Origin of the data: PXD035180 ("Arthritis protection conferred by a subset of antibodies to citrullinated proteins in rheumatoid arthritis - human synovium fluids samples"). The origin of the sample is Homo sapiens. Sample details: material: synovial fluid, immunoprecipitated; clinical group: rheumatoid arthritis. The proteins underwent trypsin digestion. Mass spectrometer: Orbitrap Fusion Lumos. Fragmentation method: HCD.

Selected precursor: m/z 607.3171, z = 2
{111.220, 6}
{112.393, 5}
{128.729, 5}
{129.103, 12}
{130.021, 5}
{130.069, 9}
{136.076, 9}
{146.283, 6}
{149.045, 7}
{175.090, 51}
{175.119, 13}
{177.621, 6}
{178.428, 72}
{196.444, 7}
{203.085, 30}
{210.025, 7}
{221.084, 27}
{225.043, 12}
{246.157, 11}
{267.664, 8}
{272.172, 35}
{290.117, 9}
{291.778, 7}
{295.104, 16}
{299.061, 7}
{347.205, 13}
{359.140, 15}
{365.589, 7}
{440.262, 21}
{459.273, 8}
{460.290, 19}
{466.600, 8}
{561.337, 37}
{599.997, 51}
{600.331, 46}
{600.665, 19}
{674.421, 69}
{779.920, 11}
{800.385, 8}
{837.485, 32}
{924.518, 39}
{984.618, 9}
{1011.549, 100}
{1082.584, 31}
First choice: MASSYLTLTAR
Confidence: 99%
PTMs: none
Molecular formula: C52H88N14O17S
Error: +2.0 ppm
Intensity explained: 52%
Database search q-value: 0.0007
Precursor neutral mass: 1212.620 Da
Annotated peaks: 1011.549 (y9); 674.421 (y6); 175.090 (a2); 924.518 (y8); 561.337 (y5); 837.485 (y7); 1082.584 (y10); 203.085 (b2); 460.290 (y4); 359.140 (b4-H2O); 175.119 (y1); 347.205 (y3); 246.157 (y2); 290.117 (b3); 136.076 (Imm-Y)